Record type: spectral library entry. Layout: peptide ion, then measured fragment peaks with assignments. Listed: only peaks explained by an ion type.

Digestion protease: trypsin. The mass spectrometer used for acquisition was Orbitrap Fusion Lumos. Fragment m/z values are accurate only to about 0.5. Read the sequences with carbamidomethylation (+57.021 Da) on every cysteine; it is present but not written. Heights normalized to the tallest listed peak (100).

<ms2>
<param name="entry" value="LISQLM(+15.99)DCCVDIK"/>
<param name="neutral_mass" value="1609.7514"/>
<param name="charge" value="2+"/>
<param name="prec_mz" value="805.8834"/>
<m_z>129.20 147.09 199.17 227.15 242.14 260.22 375.19 424.14 474.13 634.12 794.22</m_z>
<I>47 57 100 52 11 67 44 13 26 25 22</I>
<ion>"y1-H2O" "y1" "a2" "b2" "y2-H2O" "y2" "y3" "b4-H2O" "y4" "y5" "y6"</ion>
</ms2>
Estimated confidence: 0.99

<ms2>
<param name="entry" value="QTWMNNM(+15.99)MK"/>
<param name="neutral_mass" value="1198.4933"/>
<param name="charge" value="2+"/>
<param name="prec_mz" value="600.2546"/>
<m_z>129.12 147.08 159.16 212.11 230.14 260.14 398.22 485.89 539.29 653.30 784.51</m_z>
<I>34 34 100 28 51 77 24 28 26 44 28</I>
<ion>"y1-H2O" "y1" "Imm-W" "b2-H2O" "b2" "y2-H2O" "b3-H2O" "y7^2+" "y4" "y5" "y6"</ion>
</ms2>
Estimated confidence: 0.85
Also possible: QTWMNNMM(+15.99)K (confidence 0.10)

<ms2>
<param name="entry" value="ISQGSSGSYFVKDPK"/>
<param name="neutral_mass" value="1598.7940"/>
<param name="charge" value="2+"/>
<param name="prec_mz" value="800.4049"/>
<m_z>120.13 129.09 130.15 147.13 227.14 244.13 311.24 329.20 359.24 470.33 487.28 543.24 560.24 678.85 704.36</m_z>
<I>11 13 17 21 12 100 10 23 10 4 5 5 7 5 16</I>
<ion>"Imm-F" "y1-H2O" "y1-NH3" "y1" "y2-NH3" "y2" "b3-H2O" "b3" "y3" "y4-NH3" "y4" "b6-NH3" "b6" "b13^2+" "b8"</ion>
</ms2>
Estimated confidence: 0.99